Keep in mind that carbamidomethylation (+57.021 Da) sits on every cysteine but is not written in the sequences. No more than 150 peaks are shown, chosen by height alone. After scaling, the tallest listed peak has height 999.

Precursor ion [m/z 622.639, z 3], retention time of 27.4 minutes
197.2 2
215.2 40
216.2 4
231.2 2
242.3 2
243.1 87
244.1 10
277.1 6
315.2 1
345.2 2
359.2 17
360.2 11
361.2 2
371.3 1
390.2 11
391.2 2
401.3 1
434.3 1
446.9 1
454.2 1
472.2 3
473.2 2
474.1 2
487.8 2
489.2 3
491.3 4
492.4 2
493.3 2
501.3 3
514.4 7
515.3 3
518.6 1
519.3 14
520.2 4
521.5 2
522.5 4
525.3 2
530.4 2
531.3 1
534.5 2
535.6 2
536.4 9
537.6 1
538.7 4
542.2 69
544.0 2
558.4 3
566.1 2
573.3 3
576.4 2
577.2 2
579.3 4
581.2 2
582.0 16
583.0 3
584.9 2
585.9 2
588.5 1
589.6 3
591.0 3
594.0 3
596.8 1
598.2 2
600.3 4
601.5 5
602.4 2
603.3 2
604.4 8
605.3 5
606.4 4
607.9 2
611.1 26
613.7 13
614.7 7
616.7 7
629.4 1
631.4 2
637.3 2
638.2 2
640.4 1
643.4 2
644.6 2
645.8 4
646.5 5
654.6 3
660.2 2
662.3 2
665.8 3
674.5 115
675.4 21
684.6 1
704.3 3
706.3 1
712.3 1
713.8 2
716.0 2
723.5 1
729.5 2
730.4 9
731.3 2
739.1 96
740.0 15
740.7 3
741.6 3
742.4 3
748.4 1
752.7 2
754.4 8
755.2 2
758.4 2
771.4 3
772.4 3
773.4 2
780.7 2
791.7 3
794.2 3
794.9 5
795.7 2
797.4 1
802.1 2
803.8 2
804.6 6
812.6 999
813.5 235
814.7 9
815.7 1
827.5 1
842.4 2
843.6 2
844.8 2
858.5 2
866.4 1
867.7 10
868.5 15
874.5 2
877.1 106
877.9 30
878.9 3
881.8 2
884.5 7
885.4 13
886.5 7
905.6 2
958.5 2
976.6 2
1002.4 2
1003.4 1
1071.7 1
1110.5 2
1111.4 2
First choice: IEFEGQSVAFEDPNKR, 0.90
Modified residues: none | Chemical formula: C82H124N22O28 | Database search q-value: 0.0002 | Protein match: Carbamoyl-phosphate synthase [ammonia], mitochondrial (CPS1, A0A5F5PLR6) | Protein's organism: Equus caballus | Measured neutral mass: 1864.895 Da | Order not fixed by the main ion series: G5-R16
Fragment matches:
674.5 → y12^2
739.1 → y13^2
812.6 → y14^2
542.2 → y14^3
877.1 → y15^2
243.1 → b2
215.2 → a2

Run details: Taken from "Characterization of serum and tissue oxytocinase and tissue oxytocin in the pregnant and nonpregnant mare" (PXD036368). The material is from Equus caballus. Cleavage enzyme: trypsin. The mass spectrometer used for acquisition was Orbitrap Fusion. MS2 resolution: low (0.5 m/z tolerance).